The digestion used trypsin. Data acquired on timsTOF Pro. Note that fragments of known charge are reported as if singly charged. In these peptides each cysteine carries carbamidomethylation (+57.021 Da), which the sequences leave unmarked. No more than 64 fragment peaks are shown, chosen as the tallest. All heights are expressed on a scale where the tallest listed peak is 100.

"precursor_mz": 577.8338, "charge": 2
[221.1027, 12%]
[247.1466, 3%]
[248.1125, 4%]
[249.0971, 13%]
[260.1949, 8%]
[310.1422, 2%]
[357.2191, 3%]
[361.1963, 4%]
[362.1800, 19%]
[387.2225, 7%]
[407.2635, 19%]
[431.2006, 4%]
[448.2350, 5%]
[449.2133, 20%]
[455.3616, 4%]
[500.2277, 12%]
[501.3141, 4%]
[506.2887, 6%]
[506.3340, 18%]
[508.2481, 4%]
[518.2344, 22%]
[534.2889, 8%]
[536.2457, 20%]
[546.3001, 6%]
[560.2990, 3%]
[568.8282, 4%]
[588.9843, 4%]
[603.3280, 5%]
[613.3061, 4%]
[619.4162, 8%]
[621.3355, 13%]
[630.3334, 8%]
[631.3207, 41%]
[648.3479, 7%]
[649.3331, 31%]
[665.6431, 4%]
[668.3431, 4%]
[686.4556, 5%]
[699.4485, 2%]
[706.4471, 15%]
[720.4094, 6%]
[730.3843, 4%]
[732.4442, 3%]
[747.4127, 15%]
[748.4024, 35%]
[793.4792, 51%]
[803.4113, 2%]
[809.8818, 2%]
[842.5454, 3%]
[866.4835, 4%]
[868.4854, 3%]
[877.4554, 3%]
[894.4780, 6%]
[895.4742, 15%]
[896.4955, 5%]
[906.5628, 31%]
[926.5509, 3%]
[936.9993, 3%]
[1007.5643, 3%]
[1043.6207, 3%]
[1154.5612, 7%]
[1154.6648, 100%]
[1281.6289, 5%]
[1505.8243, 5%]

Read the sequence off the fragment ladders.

Charge 2+ and m/z 577.8338 put the neutral mass of the precursor at 1153.653 Da.

With water plus a proton (19.018) as the starting point, the y ladder from the C-terminus reads:
y2 260.1949: +241.1771 = a mass that would fit K + L/I
y3 407.2635: +147.0686 = F
y4 506.3340: +99.0705 = V
y5 619.4162: +113.0822 = L/I
y6 706.4471: +87.0309 = S
y7 793.4792: +87.0321 = S
y8 906.5628: +113.0836 = L/I
y9 1043.6207: +137.0579 = H
Remainder from the last y ion to MH+: 111.04 = a gap, left open

Beginning at a proton (1.007), read the b ions from the N-terminus:
b2 249.0971: +248.0898 = a mass that would fit M(+15.99) + T
b3 362.1800: +113.0829 = L/I
b4 449.2133: +87.0333 = S
b5 536.2457: +87.0324 = S
b6 649.3331: +113.0874 = L/I
b7 748.4024: +99.0693 = V
Going from the last b ion to the whole peptide (MH+ minus water): 388.25 = a gap, left open

Result: <111.04>HLSSLVF<241.1771>, incomplete where a mass is shown. L is written for L/I.

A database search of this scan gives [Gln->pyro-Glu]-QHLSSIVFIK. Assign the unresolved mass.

[Gln->pyro-Glu]-Q weighs 111.032, for the gap of 111.04.
IK weighs 241.179, for the gap of 241.1771.
The peptide's calculated mass is 1153.650 Da.

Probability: 99%
Assignments: 221.1027 (a2) | 249.0971 (b2) | 260.1949 (y2) | 362.1800 (b3) | 387.2225 (SSIV internal) | 407.2635 (y3) | 431.2006 (b4-18) | 448.2350 (b8^2+) | 449.2133 (b4) | 506.3340 (y4) | 508.2481 (a5) | 518.2344 (b5-18) | 536.2457 (b5) | 568.8282 (p-18^2+) | 619.4162 (y5) | 621.3355 (a6) | 631.3207 (b6-18) | 649.3331 (b6) | 706.4471 (y6) | 730.3843 (b7-18) | 748.4024 (b7) | 793.4792 (y7) | 877.4554 (b8-18) | 906.5628 (y8) | 1043.6207 (y9)